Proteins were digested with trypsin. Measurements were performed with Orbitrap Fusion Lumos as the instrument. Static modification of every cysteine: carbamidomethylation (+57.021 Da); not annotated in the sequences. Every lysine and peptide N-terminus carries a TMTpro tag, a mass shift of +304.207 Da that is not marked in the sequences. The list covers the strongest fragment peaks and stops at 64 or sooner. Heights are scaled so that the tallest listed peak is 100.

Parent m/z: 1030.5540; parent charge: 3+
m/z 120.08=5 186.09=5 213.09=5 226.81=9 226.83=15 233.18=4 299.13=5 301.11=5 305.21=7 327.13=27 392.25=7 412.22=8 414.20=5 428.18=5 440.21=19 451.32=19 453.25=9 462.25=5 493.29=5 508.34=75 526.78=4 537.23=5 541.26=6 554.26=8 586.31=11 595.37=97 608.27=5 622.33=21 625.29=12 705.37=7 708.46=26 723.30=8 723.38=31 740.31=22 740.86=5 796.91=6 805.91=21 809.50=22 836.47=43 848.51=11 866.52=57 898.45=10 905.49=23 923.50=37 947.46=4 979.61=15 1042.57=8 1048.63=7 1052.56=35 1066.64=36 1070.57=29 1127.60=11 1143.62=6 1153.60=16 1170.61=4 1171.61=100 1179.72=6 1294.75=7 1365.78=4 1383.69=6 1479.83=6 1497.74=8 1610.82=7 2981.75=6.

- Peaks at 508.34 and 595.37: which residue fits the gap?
  The step is 87.03; serine (S) has residue mass 87.03 and matches it.

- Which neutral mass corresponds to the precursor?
  Applying (m/z − 1.00728) × 3 yields 3088.640 Da.

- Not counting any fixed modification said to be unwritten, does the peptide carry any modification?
  No reportable modification.

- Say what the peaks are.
  451.32 (y1), 508.34 (y2), 595.37 (y3), 708.46 (y4), 809.50 (y5), 866.52 (y6), 979.61 (y7), 1066.64 (y8), 1179.72 (y9), 1294.75 (y10), 1365.78 (y11), 1479.83 (y12), 1127.60 (y19++), 392.25 (b1), 493.29 (b2), 622.33 (b3), 723.38 (b4), 836.47 (b5), 923.50 (b6), 1070.57 (b7), 1171.61 (b8), 1383.69 (b10), 1497.74 (b11), 1610.82 (b12), 848.51 (y6-H2O), 1048.63 (y8-H2O), 705.37 (b4-H2O), 905.49 (b6-H2O), 1052.56 (b7-H2O), 1153.60 (b8-H2O), 1042.57 (a7), 1143.62 (a8), 186.09 (internal-NA), 213.09 (internal-PD), 301.11 (internal-NAD), 327.13 (internal-PDN), 414.20 (internal-INAD), 428.18 (internal-TPDN), 440.21 (internal-PDNI), 554.26 (internal-PDNIN), 625.29 (internal-PDNINA), 120.08 (immonium F), 305.21 (tag ion)

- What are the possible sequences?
  STETLSFTPDNINADISLGTLSGK (confident, 99%)